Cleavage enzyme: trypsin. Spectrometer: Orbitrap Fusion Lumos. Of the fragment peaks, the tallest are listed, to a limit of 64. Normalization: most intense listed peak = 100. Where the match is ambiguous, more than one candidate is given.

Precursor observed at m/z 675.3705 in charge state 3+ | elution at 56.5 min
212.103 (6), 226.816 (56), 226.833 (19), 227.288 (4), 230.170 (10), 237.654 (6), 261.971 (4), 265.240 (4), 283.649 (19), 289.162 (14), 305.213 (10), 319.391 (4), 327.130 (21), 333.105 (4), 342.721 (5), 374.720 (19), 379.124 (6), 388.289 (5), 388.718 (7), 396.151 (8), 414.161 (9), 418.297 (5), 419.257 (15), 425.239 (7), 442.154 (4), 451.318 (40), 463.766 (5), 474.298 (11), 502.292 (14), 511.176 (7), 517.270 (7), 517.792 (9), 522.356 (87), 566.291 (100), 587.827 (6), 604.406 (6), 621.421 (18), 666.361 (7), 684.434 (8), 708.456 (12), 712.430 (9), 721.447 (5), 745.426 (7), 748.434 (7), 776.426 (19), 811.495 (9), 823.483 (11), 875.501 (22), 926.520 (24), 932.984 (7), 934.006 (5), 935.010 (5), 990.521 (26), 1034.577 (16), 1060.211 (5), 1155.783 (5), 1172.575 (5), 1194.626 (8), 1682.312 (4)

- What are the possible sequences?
  1. [+304.2071]-GGM[+15.9949]PLVDPNDSVAK[+304.2071] | almost certain, 99%

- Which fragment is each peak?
  451.318 [y1]; 522.356 [y2]; 621.421 [y3]; 708.456 [y4]; 823.483 [y5]; 1034.577 [y7]; 517.792 [y7²⁺]; 419.257 [b2]; 566.291 [b3]; 776.426 [b5]; 875.501 [b6]; 990.521 [b7]; 502.292 [b3-CH4SO]; 712.430 [b5-CH4SO]; 811.495 [b6-CH4SO]; 926.520 [b7-CH4SO]; 748.434 [a5]; 212.103 [int PN]; 327.130 [int DPN]; 414.161 [int PNDS]; 425.239 [int PLVD]; 442.154 [int DPND]; 305.213 [whole tag]

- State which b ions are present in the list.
  b2, b3, b5, b6 and b7.

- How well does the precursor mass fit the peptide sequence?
  Since the calculated m/z is 675.3708, the error works out to -0.4 ppm.